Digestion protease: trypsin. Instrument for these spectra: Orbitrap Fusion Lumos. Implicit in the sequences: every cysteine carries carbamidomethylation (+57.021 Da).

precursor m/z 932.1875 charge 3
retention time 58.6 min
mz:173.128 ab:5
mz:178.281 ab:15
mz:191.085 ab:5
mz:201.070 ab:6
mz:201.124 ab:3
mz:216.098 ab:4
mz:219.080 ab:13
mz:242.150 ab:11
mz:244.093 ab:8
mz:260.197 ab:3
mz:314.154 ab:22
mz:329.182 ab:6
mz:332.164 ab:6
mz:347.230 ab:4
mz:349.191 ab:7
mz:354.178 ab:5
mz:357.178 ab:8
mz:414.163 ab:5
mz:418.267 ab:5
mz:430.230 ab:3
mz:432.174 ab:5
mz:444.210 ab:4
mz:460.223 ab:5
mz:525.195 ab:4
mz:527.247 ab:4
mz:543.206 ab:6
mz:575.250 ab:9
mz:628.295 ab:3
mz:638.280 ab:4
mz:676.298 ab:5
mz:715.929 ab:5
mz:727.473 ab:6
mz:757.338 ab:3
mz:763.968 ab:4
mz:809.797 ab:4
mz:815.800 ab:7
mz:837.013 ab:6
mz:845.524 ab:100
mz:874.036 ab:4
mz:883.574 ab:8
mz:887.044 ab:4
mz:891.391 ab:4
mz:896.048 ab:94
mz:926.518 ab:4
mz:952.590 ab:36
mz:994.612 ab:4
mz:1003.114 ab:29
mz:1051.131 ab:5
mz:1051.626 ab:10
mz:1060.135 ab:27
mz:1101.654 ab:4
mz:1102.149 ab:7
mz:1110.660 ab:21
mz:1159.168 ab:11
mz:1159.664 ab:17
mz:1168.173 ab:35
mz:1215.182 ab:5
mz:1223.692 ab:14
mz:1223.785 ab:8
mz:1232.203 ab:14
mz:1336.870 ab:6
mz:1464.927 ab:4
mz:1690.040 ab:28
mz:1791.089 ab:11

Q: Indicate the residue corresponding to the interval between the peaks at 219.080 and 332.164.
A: Delta = 113.084; match: leucine or isoleucine (L/I) (residue mass 113.084).

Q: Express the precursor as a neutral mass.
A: Result 2793.541 Da; calc: (m/z − 1.00728) × 3.

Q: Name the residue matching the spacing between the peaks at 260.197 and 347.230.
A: Gap 87.033: serine (S), residue mass 87.032.

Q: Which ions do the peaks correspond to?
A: 260.197: y2 | 347.230: y3 | 418.267: y4 | 727.473: y7 | 883.574: y8 | 1223.785: y11 | 1336.870: y12 | 1464.927: y13 | 1690.040: y15 | 845.524: y15²⁺ | 1791.089: y16 | 896.048: y16²⁺ | 952.590: y17²⁺ | 1003.114: y18²⁺ | 1060.135: y19²⁺ | 1110.660: y20²⁺ | 1168.173: y21²⁺ | 1232.203: y22²⁺ | 219.080: b2 | 332.164: b3 | 460.223: b4 | 575.250: b5 | 676.298: b6 | 891.391: b8 | 201.124: y4-NH3²⁺ | 837.013: y15-NH3²⁺ | 887.044: y16-H2O²⁺ | 1051.131: y19-H2O²⁺ | 1051.626: y19-NH3²⁺ | 1101.654: y20-H2O²⁺ | 1102.149: y20-NH3²⁺ | 1159.168: y21-H2O²⁺ | 1159.664: y21-NH3²⁺ | 1223.692: y22-NH3²⁺ | 201.070: b2-H2O | 314.154: b3-H2O | 191.085: a2 | 926.518: p-NH3³⁺ | 216.098: internal-TN | 242.150: internal-IQ | 244.093: internal-QD | 329.182: internal-SIQ | 354.178: internal-PQQ | 357.178: internal-IQD | 430.230: internal-TNTI | 432.174: internal-DTNT | 444.210: internal-SIQD

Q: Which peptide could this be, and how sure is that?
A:
#1 MSIQDTNTITPQQLINIRPVIASIK (prob. 99%)

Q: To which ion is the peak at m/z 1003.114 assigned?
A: The peak at m/z 1003.114 is assigned to y18²⁺, which represents the last 18 residues (TITPQQLINIRPVIASIK), charge 2+.